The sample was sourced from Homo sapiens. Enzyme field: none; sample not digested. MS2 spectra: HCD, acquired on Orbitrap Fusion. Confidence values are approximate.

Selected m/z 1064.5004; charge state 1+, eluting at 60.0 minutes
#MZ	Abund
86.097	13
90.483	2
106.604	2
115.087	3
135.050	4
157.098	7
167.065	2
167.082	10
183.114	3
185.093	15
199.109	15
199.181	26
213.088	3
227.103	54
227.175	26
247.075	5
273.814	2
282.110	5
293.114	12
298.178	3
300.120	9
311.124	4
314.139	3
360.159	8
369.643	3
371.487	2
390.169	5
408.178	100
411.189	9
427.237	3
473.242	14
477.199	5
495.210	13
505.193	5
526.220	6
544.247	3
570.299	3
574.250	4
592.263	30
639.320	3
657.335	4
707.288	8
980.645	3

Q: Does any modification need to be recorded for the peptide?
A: No, there is none to report.

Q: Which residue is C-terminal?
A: Tyrosine, Y.

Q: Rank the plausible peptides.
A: ILMDPSPEY (0.99)

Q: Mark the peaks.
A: 311.124 is y2; 408.178 is y3; 495.210 is y4; 592.263 is y5; 707.288 is y6; 227.175 is b2; 473.242 is b4; 570.299 is b5; 657.335 is b6; 293.114 is y2-H2O; 390.169 is y3-H2O; 477.199 is y4-H2O; 574.250 is y5-H2O; 639.320 is b6-H2O; 199.181 is a2; 157.098 is int. PS-CO; 167.082 is int. PS-H2O; 185.093 is int. PS; 199.109 is int. PE-CO; 213.088 is int. DP; 227.103 is int. PE; 247.075 is int. MD; 282.110 is int. DPS-H2O; 300.120 is int. DPS; 360.159 is int. LMD; 411.189 is int. PSPE; 86.097 is L/I immonium

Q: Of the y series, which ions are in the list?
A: y2, y3, y4, y5 and y6.

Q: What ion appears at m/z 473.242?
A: The annotation at m/z 473.242 is b4, which stands for the first 4 residues (ILMD), charge 1+.

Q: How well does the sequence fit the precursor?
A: With a calculated m/z of 1064.4969, the error comes to +3.3 ppm.

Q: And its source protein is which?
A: DNA (cytosine-5)-methyltransferase 1 (DNMT1, P26358), residues 487 to 495.